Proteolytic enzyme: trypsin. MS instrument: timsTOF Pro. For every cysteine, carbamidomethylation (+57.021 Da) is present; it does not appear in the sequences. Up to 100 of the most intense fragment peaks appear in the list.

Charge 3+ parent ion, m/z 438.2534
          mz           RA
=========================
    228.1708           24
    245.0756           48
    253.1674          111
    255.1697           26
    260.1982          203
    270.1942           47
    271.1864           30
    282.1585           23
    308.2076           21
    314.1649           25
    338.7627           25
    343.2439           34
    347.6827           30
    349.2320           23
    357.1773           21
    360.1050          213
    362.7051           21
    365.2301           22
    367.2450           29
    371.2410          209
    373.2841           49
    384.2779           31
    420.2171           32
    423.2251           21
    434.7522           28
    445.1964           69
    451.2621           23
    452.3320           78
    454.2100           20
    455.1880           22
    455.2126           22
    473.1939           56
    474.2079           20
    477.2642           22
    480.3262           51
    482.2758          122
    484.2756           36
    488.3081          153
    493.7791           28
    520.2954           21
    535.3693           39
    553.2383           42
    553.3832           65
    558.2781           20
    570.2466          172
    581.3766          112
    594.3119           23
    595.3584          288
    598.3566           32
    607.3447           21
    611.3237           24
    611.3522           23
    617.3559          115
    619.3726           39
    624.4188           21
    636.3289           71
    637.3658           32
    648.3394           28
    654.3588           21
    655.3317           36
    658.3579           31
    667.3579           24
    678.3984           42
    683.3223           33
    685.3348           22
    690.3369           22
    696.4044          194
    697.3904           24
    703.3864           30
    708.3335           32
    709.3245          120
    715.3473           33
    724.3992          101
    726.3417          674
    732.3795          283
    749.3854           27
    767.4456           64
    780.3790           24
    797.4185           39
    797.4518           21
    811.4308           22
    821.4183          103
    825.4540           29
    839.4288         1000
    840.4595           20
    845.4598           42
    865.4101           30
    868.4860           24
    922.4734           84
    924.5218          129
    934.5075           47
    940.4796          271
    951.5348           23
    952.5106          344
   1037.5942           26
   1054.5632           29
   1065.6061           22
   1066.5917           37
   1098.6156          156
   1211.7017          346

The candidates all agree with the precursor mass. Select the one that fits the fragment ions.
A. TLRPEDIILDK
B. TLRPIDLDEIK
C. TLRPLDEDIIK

Answer: C

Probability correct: 99%
Explained peaks:
  260.1982 y2
  343.2439 a3
  360.1050 internal DED
  367.2450 internal LRP
  371.2410 b3
  373.2841 y3
  451.2621 b4-17
  455.2126 internal PLDE
  482.2758 internal RPLD
  488.3081 y4
  553.3832 a5
  581.3766 b5
  617.3559 y5
  678.3984 b6-18
  683.3223 internal PLDEDI
  696.4044 b6
  715.3473 y6-17
  732.3795 y6
  797.4518 a7
  825.4540 b7
  845.4598 y7
  922.4734 b8-18
  924.5218 y8-18
  940.4796 b8
  1098.6156 y9
  1211.7017 y10